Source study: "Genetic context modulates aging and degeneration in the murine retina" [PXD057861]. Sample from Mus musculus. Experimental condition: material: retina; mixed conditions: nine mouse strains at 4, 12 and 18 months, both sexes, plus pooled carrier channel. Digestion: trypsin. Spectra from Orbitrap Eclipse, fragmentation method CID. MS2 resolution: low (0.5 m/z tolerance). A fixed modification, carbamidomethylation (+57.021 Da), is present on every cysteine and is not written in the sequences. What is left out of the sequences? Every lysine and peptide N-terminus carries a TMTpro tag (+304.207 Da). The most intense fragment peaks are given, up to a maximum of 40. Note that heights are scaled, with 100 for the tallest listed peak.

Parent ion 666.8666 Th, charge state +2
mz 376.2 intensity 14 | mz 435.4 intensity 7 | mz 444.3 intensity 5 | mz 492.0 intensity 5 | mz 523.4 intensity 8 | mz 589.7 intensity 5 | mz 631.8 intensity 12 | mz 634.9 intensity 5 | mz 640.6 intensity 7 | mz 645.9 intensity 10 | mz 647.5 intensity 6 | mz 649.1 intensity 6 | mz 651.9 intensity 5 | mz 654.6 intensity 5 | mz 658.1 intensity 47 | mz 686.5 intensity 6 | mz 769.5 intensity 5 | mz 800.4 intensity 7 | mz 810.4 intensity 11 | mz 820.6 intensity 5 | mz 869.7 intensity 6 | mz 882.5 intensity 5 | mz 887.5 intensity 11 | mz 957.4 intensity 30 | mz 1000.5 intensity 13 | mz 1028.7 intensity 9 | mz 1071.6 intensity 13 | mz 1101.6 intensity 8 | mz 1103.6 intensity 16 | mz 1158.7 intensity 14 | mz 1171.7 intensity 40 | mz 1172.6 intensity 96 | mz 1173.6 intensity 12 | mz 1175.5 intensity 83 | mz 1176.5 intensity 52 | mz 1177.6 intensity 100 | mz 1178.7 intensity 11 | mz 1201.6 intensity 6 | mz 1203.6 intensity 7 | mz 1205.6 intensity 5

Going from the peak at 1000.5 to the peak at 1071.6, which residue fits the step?
Subtraction gives 71.1, which matches the residue mass of alanine (A) (71.0).

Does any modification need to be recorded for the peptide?
No.

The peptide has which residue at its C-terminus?
Arginine (R).

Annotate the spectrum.
b1: 376.2
b2: 523.4
parent-H2O²⁺: 658.1
b3: 686.5
b4: 800.4
y7: 810.4
b5: 887.5
y8: 957.4
b6: 1000.5
b7: 1071.6
b8: 1158.7

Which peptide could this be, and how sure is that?
AFYNSLASR (high)

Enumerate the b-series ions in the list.
b1, b2, b3, b4, b5, b6, b7 and b8.